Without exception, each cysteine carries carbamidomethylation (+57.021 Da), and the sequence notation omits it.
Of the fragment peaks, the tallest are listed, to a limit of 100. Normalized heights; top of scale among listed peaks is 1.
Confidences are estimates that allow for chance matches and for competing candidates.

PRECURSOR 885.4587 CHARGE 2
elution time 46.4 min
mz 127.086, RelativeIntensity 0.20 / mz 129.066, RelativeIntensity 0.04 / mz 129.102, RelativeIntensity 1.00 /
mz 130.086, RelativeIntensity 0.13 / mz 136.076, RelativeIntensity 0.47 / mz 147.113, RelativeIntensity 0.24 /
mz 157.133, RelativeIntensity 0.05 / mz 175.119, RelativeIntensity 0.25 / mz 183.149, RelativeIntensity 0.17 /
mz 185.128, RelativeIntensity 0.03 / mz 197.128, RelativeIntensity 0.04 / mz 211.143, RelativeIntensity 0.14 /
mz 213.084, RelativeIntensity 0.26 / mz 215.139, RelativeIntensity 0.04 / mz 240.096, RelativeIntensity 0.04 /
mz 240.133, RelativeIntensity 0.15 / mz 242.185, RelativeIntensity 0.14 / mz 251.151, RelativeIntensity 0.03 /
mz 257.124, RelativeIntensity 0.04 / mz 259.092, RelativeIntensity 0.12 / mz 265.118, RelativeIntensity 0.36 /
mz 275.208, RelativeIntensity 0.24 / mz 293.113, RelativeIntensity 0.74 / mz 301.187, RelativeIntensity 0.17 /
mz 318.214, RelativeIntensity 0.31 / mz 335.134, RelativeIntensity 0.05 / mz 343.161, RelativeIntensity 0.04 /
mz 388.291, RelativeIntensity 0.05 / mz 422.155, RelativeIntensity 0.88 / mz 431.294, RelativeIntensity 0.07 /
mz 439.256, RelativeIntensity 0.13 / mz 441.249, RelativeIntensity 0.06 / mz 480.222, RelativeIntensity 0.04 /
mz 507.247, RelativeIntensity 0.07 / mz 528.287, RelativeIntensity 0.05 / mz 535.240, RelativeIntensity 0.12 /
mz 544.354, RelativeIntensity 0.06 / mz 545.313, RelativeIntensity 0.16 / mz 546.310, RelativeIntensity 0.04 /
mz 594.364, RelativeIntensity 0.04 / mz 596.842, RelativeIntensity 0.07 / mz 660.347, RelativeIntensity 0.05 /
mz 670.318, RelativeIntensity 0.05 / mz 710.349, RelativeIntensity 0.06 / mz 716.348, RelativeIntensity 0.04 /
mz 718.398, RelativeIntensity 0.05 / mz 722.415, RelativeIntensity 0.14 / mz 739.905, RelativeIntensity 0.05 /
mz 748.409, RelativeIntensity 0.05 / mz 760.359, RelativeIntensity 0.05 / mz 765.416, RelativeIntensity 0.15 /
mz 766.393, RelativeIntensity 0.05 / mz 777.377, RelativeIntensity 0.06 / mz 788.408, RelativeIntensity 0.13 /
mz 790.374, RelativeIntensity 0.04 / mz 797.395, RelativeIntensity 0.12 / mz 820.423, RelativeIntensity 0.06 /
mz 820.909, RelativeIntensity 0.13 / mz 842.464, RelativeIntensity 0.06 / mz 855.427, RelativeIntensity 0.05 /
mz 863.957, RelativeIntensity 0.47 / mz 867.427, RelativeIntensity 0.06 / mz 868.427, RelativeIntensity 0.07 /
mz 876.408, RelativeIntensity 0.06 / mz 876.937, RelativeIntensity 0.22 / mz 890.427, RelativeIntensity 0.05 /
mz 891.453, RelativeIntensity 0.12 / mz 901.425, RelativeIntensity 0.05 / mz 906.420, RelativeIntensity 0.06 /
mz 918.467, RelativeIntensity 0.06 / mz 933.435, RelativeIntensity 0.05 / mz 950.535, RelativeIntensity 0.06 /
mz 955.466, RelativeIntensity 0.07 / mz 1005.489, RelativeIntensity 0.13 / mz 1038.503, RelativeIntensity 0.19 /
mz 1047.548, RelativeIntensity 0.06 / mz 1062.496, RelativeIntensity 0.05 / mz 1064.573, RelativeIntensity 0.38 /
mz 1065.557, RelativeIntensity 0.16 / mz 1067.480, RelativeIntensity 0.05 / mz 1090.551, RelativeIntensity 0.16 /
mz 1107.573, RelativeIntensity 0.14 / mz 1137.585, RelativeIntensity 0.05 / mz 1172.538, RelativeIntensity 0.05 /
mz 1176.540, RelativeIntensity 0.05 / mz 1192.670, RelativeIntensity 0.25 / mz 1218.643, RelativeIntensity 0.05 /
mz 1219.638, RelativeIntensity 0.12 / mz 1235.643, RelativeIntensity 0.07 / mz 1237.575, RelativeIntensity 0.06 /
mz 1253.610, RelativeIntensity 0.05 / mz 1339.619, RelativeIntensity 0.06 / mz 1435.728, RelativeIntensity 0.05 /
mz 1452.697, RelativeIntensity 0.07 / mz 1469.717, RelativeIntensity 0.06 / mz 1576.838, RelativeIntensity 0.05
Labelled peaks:
129.102  y1-H2O
130.086  y1-NH3
136.076  imm Y
147.113  y1
265.118  a2
293.113  b2
301.187  y2-NH3
318.214  y2
335.134  GNY internal
343.161  NEV internal
422.155  b3
431.294  y3
507.247  a4
535.240  b4
594.364  y4
670.318  b11(2+)
748.409  y6-NH3
760.359  b6-NH3
765.416  y6
777.377  b6
876.937  parent-NH3(2+)
906.420  b7
1005.489  b8
1062.496  b9
1090.551  y9-NH3
1107.573  y9
1176.540  b10
1218.643  y10-NH3
1339.619  b11
1452.697  b12
Putative peptide: YEEIKNEVGNYIK(carb)K, very likely
Chemical formula: C79H124N20O26 | Theoretical neutral mass: 1768.8996 Da | Bond coverage: 12 of 13 | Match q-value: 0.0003

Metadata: This one is from Dreissena polymorpha. Cleavage enzyme: trypsin. The measurements were made on Q Exactive.